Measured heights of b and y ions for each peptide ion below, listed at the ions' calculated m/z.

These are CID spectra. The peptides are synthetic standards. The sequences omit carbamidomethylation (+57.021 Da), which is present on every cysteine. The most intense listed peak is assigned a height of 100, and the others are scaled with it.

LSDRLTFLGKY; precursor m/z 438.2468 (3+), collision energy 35
182.081 : 3 y1
184.102 : 1 y3++
201.123 : 6 b2
236.629 : 1 b4++
240.644 : 5 y4++
293.171 : 1 b5++
310.176 : 1 y2
314.179 : 14 y5++
316.150 : 1 b3
343.695 : 12 b6++
364.703 : 2 y6++
367.198 : 30 y3
417.229 : 12 b7++
421.245 : 2 y7++
472.251 : 3 b4
473.771 : 9 b8++
480.282 : 24 y4
499.295 : 3 y8++
502.282 : 1 b9++
556.809 : 70 y9++
566.330 : 4 b10++
585.336 : 3 b5
600.325 : 100 y10++
627.350 : 20 y5
686.383 : 8 b6
728.398 : 2 y6
833.452 : 7 b7
841.482 : 1 y7
946.536 : 1 b8
1003.557 : 1 b9

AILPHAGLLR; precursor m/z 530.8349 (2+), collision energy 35
175.119 : 2 y1
185.128 : 11 b2
265.176 : 1 y5++
288.203 : 1 y2
298.213 : 8 b3
333.706 : 26 y6++
382.232 : 100 y7++
387.237 : 1 b8++
395.265 : 6 b4
401.287 : 1 y3
438.774 : 46 y8++
458.309 : 7 y4
495.316 : 2 y9++
603.361 : 4 b6
660.383 : 1 b7
666.405 : 17 y6
763.457 : 75 y7
773.467 : 1 b8
876.541 : 8 y8
886.551 : 2 b9

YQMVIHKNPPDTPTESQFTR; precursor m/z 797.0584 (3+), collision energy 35
276.150 : 1 y4++
276.167 : 1 y2
292.129 : 14 b2
319.666 : 1 y5++
384.188 : 1 y6++
423.170 : 8 b3
423.235 : 8 y3
434.712 : 1 y7++
483.238 : 6 y8++
507.763 : 3 b8++
522.238 : 5 b4
533.762 : 3 y9++
551.294 : 2 y4
556.289 : 4 b9++
591.275 : 2 y10++
604.816 : 3 b10++
635.322 : 3 b5
638.326 : 9 y5
639.802 : 5 y11++
662.329 : 27 b11++
688.328 : 100 y12++
712.853 : 14 b12++
745.350 : 6 y13++
761.380 : 7 b13++
767.368 : 7 y6
772.381 : 10 b6
809.397 : 8 y14++
811.903 : 1 b14++
868.416 : 8 y7
876.425 : 4 b15++
877.926 : 32 y15++
900.476 : 6 b7
919.941 : 2 b16++
934.469 : 28 y16++
965.469 : 26 y8
983.970 : 22 b17++
984.003 : 22 y17++
1014.519 : 19 b8
1057.504 : 2 b18++
1066.516 : 28 y9
1108.028 : 1 b19++
1111.572 : 2 b9
1113.552 : 2 y19++
1181.543 : 4 y10
1208.625 : 1 b10
1278.596 : 8 y11
1323.651 : 1 b11
1375.649 : 13 y12
1424.699 : 2 b12
1489.692 : 3 y13
1521.752 : 1 b13
1617.787 : 1 y14

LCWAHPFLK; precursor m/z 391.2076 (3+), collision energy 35
147.113 : 2 y1
204.136 : 1 y3++
252.663 : 26 y4++
260.197 : 1 y2
274.122 : 28 b2
321.192 : 21 y5++
334.652 : 18 b5++
356.711 : 12 y6++
383.179 : 1 b6++
407.265 : 2 y3
449.750 : 100 y7++
456.713 : 4 b7++
460.201 : 2 b3
504.318 : 25 y4
513.255 : 5 b8++
529.766 : 71 y8++
531.238 : 1 b4
641.377 : 9 y5
668.297 : 7 b5
712.414 : 4 y6
765.350 : 1 b6
898.493 : 1 y7
912.419 : 2 b7

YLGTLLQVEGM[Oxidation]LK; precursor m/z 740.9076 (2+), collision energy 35
260.197 : 5 y2
277.155 : 13 b2
334.176 : 4 b3
407.232 : 9 y3
410.715 : 1 y7++
435.224 : 11 b4
464.254 : 46 y4
467.257 : 1 y8++
523.799 : 1 y9++
548.308 : 18 b5
574.323 : 1 y10++
593.296 : 52 y5
602.834 : 19 y11++
659.376 : 9 y12++
661.392 : 21 b6
692.365 : 48 y6
789.451 : 12 b7
820.423 : 78 y7
888.519 : 19 b8
933.507 : 100 y8
1017.562 : 25 b9
1046.591 : 38 y9
1074.583 : 5 b10
1147.639 : 9 y10
1204.661 : 60 y11
1221.618 : 9 b11
1317.745 : 3 y12
1334.702 : 11 b12

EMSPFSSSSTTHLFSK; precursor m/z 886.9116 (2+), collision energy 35
261.090 : 1 b2
348.122 : 1 b3
381.213 : 16 y3
445.175 : 1 b4
494.297 : 11 y4
504.261 : 1 y9++
591.293 : 4 y11++
592.244 : 4 b5
631.356 : 15 y5
640.267 : 1 b12++
664.828 : 6 y12++
679.276 : 3 b6
696.809 : 2 b13++
713.354 : 100 y13++
732.404 : 13 y6
756.870 : 98 y14++
766.308 : 3 b7
770.343 : 1 b14++
813.859 : 3 b15++
822.390 : 18 y15++
833.452 : 15 y7
853.340 : 4 b8
920.484 : 22 y8
940.372 : 1 b9
1007.516 : 28 y9
1041.419 : 2 b10
1094.548 : 36 y10
1142.467 : 2 b11
1181.580 : 34 y11
1279.526 : 11 b12
1328.648 : 5 y12
1392.610 : 16 b13
1425.701 : 19 y13
1512.733 : 4 y14
1539.678 : 12 b14
1626.710 : 4 b15

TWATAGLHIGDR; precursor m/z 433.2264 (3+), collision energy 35
175.119 : 3 y1
230.629 : 1 y4++
288.134 : 100 b2
290.146 : 1 y2
299.159 : 3 y5++
347.167 : 6 y3
355.701 : 1 y6++
359.171 : 8 b3
384.212 : 9 y7++
419.714 : 19 b8++
419.730 : 19 y8++
460.219 : 7 b4
460.251 : 7 y4
476.256 : 1 b9++
504.767 : 6 b10++
531.256 : 1 b5
562.280 : 2 b11++
588.278 : 1 b6
597.310 : 6 y5
598.812 : 14 y11++
701.362 : 1 b7
710.394 : 1 y6
767.416 : 2 y7
838.421 : 2 b8
838.453 : 2 y8
939.501 : 1 y9
951.505 : 1 b9
1008.526 : 1 b10
1010.538 : 1 y10

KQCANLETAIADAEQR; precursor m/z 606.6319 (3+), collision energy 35
175.119 : 1 y1
209.099 : 1 b3++
216.614 : 1 y3++
252.132 : 1 y4++
257.161 : 1 b2
303.178 : 10 y2
309.646 : 1 y5++
345.164 : 3 y6++
358.181 : 2 b6++
401.706 : 15 y7++
417.191 : 1 b3
422.703 : 4 b7++
432.220 : 22 y3
437.225 : 4 y8++
473.227 : 5 b8++
487.749 : 8 y9++
488.229 : 5 b4
503.257 : 18 y4
508.745 : 39 b9++
565.287 : 100 b10++
600.806 : 22 b11++
602.271 : 2 b5
618.284 : 67 y5
658.319 : 26 b12++
689.321 : 82 y6
693.838 : 36 b13++
701.352 : 2 y13++
715.356 : 5 b6
758.359 : 16 b14++
781.367 : 1 y14++
802.405 : 33 y7
822.388 : 25 b15++
844.398 : 9 b7
845.397 : 5 y15++
873.442 : 6 y8
945.446 : 3 b8
974.490 : 3 y9
1016.483 : 13 b9
1103.533 : 1 y10
1129.567 : 1 b10
1200.604 : 1 b11
1515.711 : 1 b14

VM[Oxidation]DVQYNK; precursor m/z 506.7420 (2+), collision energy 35
147.113 : 1 y1
247.111 : 21 b2
261.156 : 8 y2
326.177 : 1 y5++
362.138 : 14 b3
424.219 : 20 y3
457.208 : 28 y7++
461.206 : 16 b4
552.278 : 20 y4
589.265 : 13 b5
651.346 : 14 y5
752.328 : 7 b6
766.373 : 100 y6
866.371 : 6 b7
913.408 : 13 y7

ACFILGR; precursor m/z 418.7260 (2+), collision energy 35
175.119 : 1 y1
232.075 : 47 b2
232.140 : 47 y2
303.192 : 1 y5++
345.224 : 15 y3
379.143 : 14 b3
383.207 : 8 y6++
458.309 : 25 y4
492.228 : 9 b4
605.312 : 100 b5
605.377 : 100 y5
662.333 : 1 b6
765.408 : 1 y6

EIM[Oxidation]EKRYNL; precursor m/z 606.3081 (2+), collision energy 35
243.134 : 1 b2
246.145 : 1 y2
283.158 : 1 y4++
324.157 : 1 b5++
347.206 : 1 y5++
390.169 : 1 b3
402.208 : 1 b6++
409.208 : 1 y3
485.245 : 20 y7++
519.212 : 2 b4
540.761 : 26 b8++
541.787 : 22 y8++
565.309 : 100 y4
647.307 : 1 b5
693.404 : 12 y5
803.408 : 2 b6
822.447 : 6 y6
966.471 : 1 b7
969.482 : 3 y7
1080.514 : 1 b8

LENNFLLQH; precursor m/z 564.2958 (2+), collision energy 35
243.134 : 32 b2
255.655 : 1 y4++
284.135 : 11 y2
329.190 : 1 y5++
357.177 : 8 b3
386.211 : 1 y6++
397.219 : 78 y3
443.233 : 13 y7++
471.220 : 14 b4
507.754 : 11 y8++
510.303 : 56 y4
618.288 : 20 b5
657.372 : 23 y5
731.372 : 20 b6
771.415 : 20 y6
844.456 : 5 b7
885.458 : 100 y7
972.515 : 7 b8
1014.500 : 4 y8

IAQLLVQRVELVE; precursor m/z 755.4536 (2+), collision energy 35
247.129 : 3 y2
313.187 : 1 b3
360.213 : 3 y3
426.271 : 1 b4
461.795 : 1 b8++
486.280 : 1 y8++
489.255 : 4 y4
511.329 : 4 b9++
539.355 : 2 b5
575.851 : 26 b10++
588.324 : 1 y5
632.393 : 100 b11++
638.424 : 3 b6
663.393 : 1 y11++
681.927 : 96 b12++
698.912 : 1 y12++
744.425 : 1 y6
766.482 : 1 b7
872.484 : 3 y7
922.583 : 4 b8
971.552 : 4 y8
1021.652 : 11 b9
1084.636 : 1 y9
1150.694 : 17 b10
1197.720 : 1 y10
1263.778 : 17 b11
1362.847 : 1 b12

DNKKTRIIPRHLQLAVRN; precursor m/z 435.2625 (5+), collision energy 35
133.061 : 1 y1
145.085 : 1 y2++
194.619 : 1 y3++
196.443 : 1 b5+++
230.077 : 1 b2
230.137 : 1 y4++
248.477 : 1 b6+++
286.679 : 2 y5++
289.162 : 4 y2
323.866 : 1 b8+++
350.709 : 1 y6++
356.217 : 1 b9+++
358.172 : 1 b3
372.212 : 3 b6++
388.230 : 31 y3
407.251 : 2 y7++
428.754 : 17 b7++
453.937 : 8 b11+++
459.267 : 22 y4
477.297 : 1 y12+++
485.296 : 1 b8++
486.267 : 4 b4
491.632 : 10 b12+++
534.318 : 100 b13+++
563.013 : 3 y14+++
572.352 : 53 y5
595.692 : 4 b15+++
602.357 : 1 y10++
611.873 : 1 b10++
648.409 : 1 y16+++
658.899 : 1 y11++
680.402 : 1 b11++
680.748 : 1 b17+++
686.424 : 1 y17+++
700.410 : 1 y6
736.944 : 1 b12++
743.416 : 1 b6
793.492 : 1 y13++
800.973 : 2 b13++
893.034 : 1 b15++
950.553 : 1 y8
969.584 : 1 b8